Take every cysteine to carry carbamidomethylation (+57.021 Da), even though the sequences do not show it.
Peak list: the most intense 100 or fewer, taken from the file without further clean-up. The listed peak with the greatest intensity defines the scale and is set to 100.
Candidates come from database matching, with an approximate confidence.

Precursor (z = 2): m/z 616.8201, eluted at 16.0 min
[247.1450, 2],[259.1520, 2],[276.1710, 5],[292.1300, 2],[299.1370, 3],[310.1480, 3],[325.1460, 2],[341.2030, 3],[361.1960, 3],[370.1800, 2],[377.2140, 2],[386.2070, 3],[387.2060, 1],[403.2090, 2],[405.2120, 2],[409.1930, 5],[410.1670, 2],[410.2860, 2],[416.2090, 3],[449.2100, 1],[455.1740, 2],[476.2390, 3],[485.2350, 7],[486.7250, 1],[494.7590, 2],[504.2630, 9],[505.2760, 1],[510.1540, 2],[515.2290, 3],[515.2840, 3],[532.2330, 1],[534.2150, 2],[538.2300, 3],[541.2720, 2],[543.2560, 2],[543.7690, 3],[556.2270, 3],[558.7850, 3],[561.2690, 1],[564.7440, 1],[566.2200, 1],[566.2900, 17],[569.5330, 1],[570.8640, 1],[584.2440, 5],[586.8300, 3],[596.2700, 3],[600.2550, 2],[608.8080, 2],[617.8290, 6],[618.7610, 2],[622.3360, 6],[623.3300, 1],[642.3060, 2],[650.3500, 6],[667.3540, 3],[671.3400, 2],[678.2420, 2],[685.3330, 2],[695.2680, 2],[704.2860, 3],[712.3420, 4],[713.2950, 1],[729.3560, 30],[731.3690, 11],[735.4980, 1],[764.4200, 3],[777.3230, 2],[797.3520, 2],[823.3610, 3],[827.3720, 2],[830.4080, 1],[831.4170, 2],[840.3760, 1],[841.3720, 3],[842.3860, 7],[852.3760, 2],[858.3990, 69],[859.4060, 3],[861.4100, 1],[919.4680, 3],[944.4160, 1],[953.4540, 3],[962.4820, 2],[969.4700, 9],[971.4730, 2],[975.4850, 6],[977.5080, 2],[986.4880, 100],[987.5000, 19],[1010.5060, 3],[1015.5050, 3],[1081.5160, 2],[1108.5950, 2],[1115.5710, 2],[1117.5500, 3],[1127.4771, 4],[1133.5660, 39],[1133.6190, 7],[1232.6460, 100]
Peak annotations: y4 at 566.2900, y5 +Y at 729.3560, y6 +E at 858.3990, y7 +K at 986.4880, y8 +F at 1133.5660, b2 +VF at 247.1450, b5 +KEY at 667.3540, b6 +Y at 830.4080, b8²⁺ +QQ at 543.7690, y3-NH3 at 386.2070, y5-NH3 at 712.3420, y6-H2O at 840.3760, y6-NH3 at 841.3720, y7-NH3 at 969.4700, y7-NH3²⁺ at 485.2350, y8-H2O at 1115.5710, internal FK at 276.1710, internal YQ at 292.1300, internal FKE-H2O at 387.2060, internal FKE at 405.2120, y6 M+1 at 859.4060, y7 M+1 at 987.5000
Call: VFKEYYQQK (99%)
Modified residues: none; Precursor mass error: +1.6 ppm; Intensity explained: 51%; Bond coverage: 7 of 8; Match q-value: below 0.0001; Protein's organism: Flavobacterium johnsoniae; Measured neutral mass: 1231.626 Da

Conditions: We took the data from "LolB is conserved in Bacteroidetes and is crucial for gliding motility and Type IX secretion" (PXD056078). The specimen is from Flavobacterium johnsoniae. Protease used: trypsin. Mass spectrometer used: timsTOF Pro.